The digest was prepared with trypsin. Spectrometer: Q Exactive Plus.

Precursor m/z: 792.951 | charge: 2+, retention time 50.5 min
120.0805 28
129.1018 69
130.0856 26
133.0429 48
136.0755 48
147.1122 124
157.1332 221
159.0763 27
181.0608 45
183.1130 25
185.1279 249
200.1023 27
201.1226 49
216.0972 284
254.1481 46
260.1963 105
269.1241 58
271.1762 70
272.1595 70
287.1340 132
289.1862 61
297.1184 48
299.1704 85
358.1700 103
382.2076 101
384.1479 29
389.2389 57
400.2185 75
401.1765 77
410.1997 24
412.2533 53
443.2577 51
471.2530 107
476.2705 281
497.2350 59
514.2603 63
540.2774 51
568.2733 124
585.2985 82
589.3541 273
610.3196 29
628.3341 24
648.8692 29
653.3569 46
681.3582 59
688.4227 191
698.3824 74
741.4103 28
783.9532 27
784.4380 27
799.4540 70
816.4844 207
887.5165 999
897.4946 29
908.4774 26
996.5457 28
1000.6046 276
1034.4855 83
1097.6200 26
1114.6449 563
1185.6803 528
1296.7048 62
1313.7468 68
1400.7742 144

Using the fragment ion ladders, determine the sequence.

The precursor appears at m/z 792.951 with charge 2+; its neutral mass is 1583.887 Da.

y ladder (C-terminus first), start = water + proton (19.018):
y1 147.1122: +128.0944 = K
y2 260.1963: +113.0841 = L/I
y3 389.2389: +129.0426 = E
y4 476.2705: +87.0316 = S
y5 589.3541: +113.0836 = L/I
y6 688.4227: +99.0686 = V
y7 816.4844: +128.0617 = Q
y8 887.5165: +71.0321 = A
y9 1000.6046: +113.0881 = L/I
y10 1114.6449: +114.0403 = N
y11 1185.6803: +71.0354 = A
y12 1313.7468: +128.0665 = Q
y13 1400.7742: +87.0274 = S
From the final y ion to the full peptide (MH+): 184.12 = possibly A + L/I

We read the b series from the N-terminus, starting from a proton (1.007):
b2 185.1279: +184.1206 = possibly A + L/I
b3 272.1595: +87.0316 = S
b4 400.2185: +128.0590 = Q
b5 471.2530: +71.0345 = A
b6 585.2985: +114.0455 = N
b7 698.3824: +113.0839 = L/I
b? 996.5457: +298.1633 = an open gap

These singly charged ions give only part of the sequence: [184.1206]SQANLAQVLSELK. Mass does not tell L from I, so L stands for either.

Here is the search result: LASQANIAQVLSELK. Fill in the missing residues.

184.1206 Da is LA, whose residues add up to 184.121.
Total: 1583.888 Da calculated, 1583.887 Da from the precursor.

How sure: very high
Labelled peaks:
887.5165	y8
1114.6449	y10
1185.6803	y11
216.0972	SQ internal
476.2705	y4
1000.6046	y9
589.3541	y5
185.1279	b2
157.1332	a2
816.4844	y7
688.4227	y6
1400.7742	y13
287.1340	ASQ internal
147.1122	y1
568.2733	b6-NH3
471.2530	b5
260.1963	y2
358.1700	ASQA internal
382.2076	b4-H2O
299.1704	ANI internal
585.2985	b6
401.1765	SQAN internal
400.2185	b4
698.3824	b7
272.1595	b3
799.4540	y7-NH3
129.1018	y1-H2O
1313.7468	y12
1296.7048	y12-NH3
681.3582	b7-NH3
269.1241	ASQ-H2O internal
389.2389	y3
412.2533	IAQV internal
443.2577	a5
201.1226	LS internal
254.1481	b3-H2O
996.5457	b10
784.4380	p-NH3^2
200.1023	QA internal
159.0763	AS internal
1097.6200	y10-NH3
130.0856	y1-NH3
183.1130	LS-H2O internal